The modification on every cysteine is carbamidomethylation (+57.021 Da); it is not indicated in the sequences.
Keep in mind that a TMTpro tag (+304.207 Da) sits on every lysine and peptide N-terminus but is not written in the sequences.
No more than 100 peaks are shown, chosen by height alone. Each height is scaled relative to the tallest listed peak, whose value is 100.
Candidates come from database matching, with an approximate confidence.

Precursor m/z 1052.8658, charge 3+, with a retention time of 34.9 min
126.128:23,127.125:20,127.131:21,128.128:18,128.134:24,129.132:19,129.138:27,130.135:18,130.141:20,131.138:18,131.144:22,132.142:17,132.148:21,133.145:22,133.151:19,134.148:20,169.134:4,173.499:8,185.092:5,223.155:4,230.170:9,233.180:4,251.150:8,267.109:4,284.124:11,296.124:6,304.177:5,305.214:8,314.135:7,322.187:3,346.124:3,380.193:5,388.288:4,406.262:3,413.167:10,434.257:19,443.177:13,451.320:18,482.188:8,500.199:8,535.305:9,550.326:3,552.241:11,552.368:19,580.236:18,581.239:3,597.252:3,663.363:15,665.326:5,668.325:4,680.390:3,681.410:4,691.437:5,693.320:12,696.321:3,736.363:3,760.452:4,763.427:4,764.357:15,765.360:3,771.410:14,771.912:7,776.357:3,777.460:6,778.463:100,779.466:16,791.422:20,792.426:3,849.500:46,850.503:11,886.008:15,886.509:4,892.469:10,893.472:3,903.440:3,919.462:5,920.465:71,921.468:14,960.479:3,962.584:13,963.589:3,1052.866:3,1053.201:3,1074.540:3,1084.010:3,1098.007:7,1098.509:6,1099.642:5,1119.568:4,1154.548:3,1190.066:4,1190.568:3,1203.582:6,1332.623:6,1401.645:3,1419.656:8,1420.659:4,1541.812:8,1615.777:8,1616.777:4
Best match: ETQQEPGEESPVPSEEHLAPETK
Match probability: 0.99
Alternative assignments: -
Mods: only the fixed ones
Theoretical neutral mass: 3155.5756 Da
Explained intensity: 88%
Protein match: Transforming, acidic coiled-coil containing protein 2 (Tacc2, A0A0G2K598)
Location: 2051-2073
Measured neutral mass: 3155.576 Da
Order not fixed by the main ion series: P6-G7, P11-V12, P13-E16
Labelled peaks:
- y4, 778.463
- b5, 920.465
- y5, 849.500
- tag reporter, 129.138
- tag reporter, 128.134
- tag reporter, 126.128
- tag reporter, 131.144
- tag reporter, 133.145
- tag reporter, 127.131
- tag reporter, 132.148
- b4, 791.422
- tag reporter, 130.141
- tag reporter, 134.148
- tag reporter, 127.125
- tag reporter, 129.132
- y2, 552.368
- b1, 434.257
- tag reporter, 133.151
- int(PSEEH), 580.236
- tag reporter, 131.138
- tag reporter, 130.135
- y1, 451.320
- tag reporter, 128.128
- tag reporter, 132.142
- y4 13C, 779.466
- b3, 663.363
- b5 13C, 921.468
- y11++, 771.410
- y6, 962.584
- int(EESP), 443.177
- int(PSEEHL), 693.320
- int(EPG), 284.124
- y5 13C, 850.503
- int(EPGE), 413.167
- a5, 892.469
- b2, 535.305
- b12, 1615.777
- int(PGEES), 500.199
- int(HL), 251.150
- tag ion, 305.214
- b10, 1419.656
- y11, 1541.812
- b17++, 1098.007
- y11++ 13C, 771.912
- int(ESP), 314.135
- b8, 1203.582
- b9, 1332.623
- int(ESP-H2O), 296.124
- b17++ 13C, 1098.509
- int(EHL), 380.193
- int(SP), 185.092
- y7, 1099.642
- y3, 681.410
- int(EH), 267.109
- a4, 763.427
- b12 13C, 1616.777
- int(HL-CO), 223.155
- y4-H2O, 760.452
- b10 13C, 1420.659
- b19++, 1190.066
- b10-H2O, 1401.645
- a1, 406.262
- precursor+++ 13C, 1053.201
- b19++ 13C, 1190.568
- y7++, 550.326
- b7, 1074.540
- int(PSEEH) 13C, 581.239
- b5-NH3, 903.440
- int(HLA), 322.187
- a5 13C, 893.472
- int(EES), 346.124
- int(PGEESP), 597.252
- precursor+++, 1052.866
- y6 13C, 963.589
- b18++, 1154.548
- b4 13C, 792.426

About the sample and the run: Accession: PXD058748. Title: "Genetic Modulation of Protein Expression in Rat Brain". Taxonomy: Rattus norvegicus. Experimental condition: material: whole brain. Digestion protease: trypsin. Measured on Orbitrap Fusion (HCD).